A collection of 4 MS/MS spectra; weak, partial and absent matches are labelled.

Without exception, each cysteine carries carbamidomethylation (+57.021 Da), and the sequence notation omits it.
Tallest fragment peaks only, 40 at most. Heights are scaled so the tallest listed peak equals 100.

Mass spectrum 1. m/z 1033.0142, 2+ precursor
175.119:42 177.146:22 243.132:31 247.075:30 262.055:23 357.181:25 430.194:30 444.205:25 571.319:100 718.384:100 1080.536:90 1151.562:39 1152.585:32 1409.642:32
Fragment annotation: 175.12 (y1) | 571.32 (y5) | 718.38 (y6) | 1080.54 (y9) | 1151.56 (y10) | 1409.64 (y12) | 430.19 (b4) | 243.13 (int EL) | 444.21 (int SNEL)
Putative peptide: VSNELLEEAFSQFGPIER [very likely, 90%]
Modifications: none; Molecular formula: C92H141N23O31; Mass error: -1.2 ppm; Explained intensity: 79%; Cleavage: one end was not made by the enzyme

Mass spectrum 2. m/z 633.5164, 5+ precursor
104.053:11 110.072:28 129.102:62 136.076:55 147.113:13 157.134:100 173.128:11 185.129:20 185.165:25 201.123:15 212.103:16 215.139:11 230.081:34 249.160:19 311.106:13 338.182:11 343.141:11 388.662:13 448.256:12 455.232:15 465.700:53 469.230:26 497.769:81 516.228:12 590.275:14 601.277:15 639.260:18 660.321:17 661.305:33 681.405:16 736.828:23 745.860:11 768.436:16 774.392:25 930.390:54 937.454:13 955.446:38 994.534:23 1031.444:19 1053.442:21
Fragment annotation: no assignments
Putative peptide: not identified

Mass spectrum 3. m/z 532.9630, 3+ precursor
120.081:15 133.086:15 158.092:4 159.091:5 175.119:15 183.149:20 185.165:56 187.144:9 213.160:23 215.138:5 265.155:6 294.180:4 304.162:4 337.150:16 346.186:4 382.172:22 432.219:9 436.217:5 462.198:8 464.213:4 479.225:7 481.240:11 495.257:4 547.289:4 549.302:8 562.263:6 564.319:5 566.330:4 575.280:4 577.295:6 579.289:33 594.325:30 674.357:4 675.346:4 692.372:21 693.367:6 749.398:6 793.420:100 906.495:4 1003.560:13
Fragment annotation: 175.12 (y1) | 304.16 (y2) | 432.22 (y3) | 579.29 (y4) | 692.37 (y5) | 793.42 (y6) | 1003.56 (y8) | 213.16 (b2) | 594.33 (b6) | 158.09 (y1-NH3) | 562.26 (y4-NH3) | 675.35 (y5-NH3) | 577.30 (b6-NH3) | 674.36 (b7-NH3) | 185.17 (a2) | 566.33 (a6) | 187.14 (int IT-CO) | 215.14 (int IT) | 382.17 (int IN[Ammonia-loss]GN) | 120.08 (immonium F)
Putative peptide: LVIN[Ammonia-loss]GNPITIFQER [long shot, 35%] or LVINGN[Ammonia-loss]PITIFQER [long shot, 35%]

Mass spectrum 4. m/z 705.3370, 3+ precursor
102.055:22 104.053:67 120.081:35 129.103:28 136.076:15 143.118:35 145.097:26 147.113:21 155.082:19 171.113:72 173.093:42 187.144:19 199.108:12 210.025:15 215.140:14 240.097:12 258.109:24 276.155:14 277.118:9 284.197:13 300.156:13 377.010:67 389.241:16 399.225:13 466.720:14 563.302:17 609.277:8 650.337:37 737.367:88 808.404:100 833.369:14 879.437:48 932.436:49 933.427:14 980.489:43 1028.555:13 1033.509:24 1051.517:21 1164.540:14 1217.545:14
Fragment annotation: 147.11 (y1) | 276.16 (y2) | 389.24 (y3) | 563.30 (y5) | 650.34 (y6) | 737.37 (y7) | 808.40 (y8) | 879.44 (y9) | 980.49 (y10) | 1051.52 (y11) | 171.11 (b2) | 284.20 (b3) | 399.23 (b4) | 932.44 (b8) | 129.10 (y1-H2O) | 1033.51 (y11-H2O) | 1217.55 (b11-H2O) | 143.12 (a2) | 145.10 (int AT-CO) | 155.08 (int AT-H2O) | 173.09 (int AT) | 240.10 (int EQ-H2O) | 258.11 (int EQ) | 277.12 (int FE) | 300.16 (int ALD) | 102.06 (immonium E) | 104.05 (immonium M) | 120.08 (immonium F)
Putative peptide: VALDFEQEMATAASSSSLEK [near certain, 99%]
Modifications: none; Molecular formula: C89H144N22O35S; Mass error: +0.3 ppm; Explained intensity: 81%; Cleavage: one end was not made by the enzyme

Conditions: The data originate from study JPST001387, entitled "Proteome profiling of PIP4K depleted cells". The sample derives from Homo sapiens. Protease for the digest: trypsin. Instrument of acquisition: Q Exactive.